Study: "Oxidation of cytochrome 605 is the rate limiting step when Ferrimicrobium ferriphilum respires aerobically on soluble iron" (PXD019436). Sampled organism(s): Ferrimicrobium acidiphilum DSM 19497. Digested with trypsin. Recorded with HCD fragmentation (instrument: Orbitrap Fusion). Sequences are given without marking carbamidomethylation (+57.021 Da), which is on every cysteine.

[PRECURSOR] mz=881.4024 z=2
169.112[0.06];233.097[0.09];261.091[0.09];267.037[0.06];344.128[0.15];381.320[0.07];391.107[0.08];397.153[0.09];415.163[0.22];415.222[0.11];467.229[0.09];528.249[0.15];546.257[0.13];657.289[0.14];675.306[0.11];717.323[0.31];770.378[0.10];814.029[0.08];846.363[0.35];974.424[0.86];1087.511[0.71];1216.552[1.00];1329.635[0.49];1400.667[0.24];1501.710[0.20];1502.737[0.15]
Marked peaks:
mz,ion
1216.552,y9
974.424,y7
1087.511,y8
1329.635,y10
846.363,y6
717.323,y5
1400.667,y11
415.163,b4-H2O
1501.710,y12
528.249,b5-H2O
344.128,b3-H2O
657.289,b6-H2O
546.257,b5
415.222,internal TALE
675.306,b6
770.378,b7-H2O
467.229,y3
261.091,b2
233.097,a2
Top hit: EMTALEIQESYYER (confidence 0.99)
Calculated monoisotopic mass: 1760.7927 Da | Error: -1.4 ppm | Intensity explained: 90% | Backbone bonds with an ion: 9 of 13 | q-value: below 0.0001 | From protein: Pup--protein ligase (pafA, A0A0D8FXC5) | Stretches of unproven order: E1-M2, S10-Y11, Y12-R14